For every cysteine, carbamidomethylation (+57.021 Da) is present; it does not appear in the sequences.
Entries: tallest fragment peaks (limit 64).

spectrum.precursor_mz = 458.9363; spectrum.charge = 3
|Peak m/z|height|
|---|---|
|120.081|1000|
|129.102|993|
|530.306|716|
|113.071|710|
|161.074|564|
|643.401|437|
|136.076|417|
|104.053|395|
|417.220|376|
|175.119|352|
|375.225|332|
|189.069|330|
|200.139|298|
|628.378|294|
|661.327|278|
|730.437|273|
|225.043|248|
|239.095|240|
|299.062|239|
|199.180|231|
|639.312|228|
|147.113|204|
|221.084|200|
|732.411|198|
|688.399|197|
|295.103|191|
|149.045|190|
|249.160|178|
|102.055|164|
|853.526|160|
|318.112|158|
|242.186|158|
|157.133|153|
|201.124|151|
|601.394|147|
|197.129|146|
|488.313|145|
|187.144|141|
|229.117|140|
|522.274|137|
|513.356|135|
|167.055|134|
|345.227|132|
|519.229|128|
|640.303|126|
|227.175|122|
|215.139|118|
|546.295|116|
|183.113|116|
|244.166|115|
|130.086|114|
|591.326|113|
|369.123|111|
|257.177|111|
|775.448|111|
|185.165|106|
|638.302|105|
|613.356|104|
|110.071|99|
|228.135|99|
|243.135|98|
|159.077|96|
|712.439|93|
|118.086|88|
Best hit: MYKVPLIINQR [very strong, 99%]
Elemental formula: C63H107N17O15S; Calculated mass: 1373.7853 Da; Precursor mass error: +1.3 ppm; Intensity explained: 19%; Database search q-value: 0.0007; Precursor neutral mass: 1373.787 Da; Order not fixed by the main ion series: M1-V4, P5-L6, N9-Q10
Fragment matches:
immonium M: 104.053
immonium Y: 136.076
y1: 175.119
y3: 417.220
b4: 522.274
y4: 530.306
b6: 732.411
y7: 853.526
Likely also present: GMELIKEV (2+, m/z 459.75): y1 118.086, b2 189.069, b3 318.112, y3 375.225, y5 601.394, y6 730.437

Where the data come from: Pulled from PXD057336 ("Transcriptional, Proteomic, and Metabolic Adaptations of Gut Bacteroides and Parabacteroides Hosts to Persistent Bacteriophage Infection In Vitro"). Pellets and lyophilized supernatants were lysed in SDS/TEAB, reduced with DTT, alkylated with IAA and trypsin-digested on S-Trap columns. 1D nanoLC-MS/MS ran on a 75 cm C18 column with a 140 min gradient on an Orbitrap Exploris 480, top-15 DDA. The protein sample was treated with trypsin for digestion. Setup: Orbitrap Exploris 480, HCD.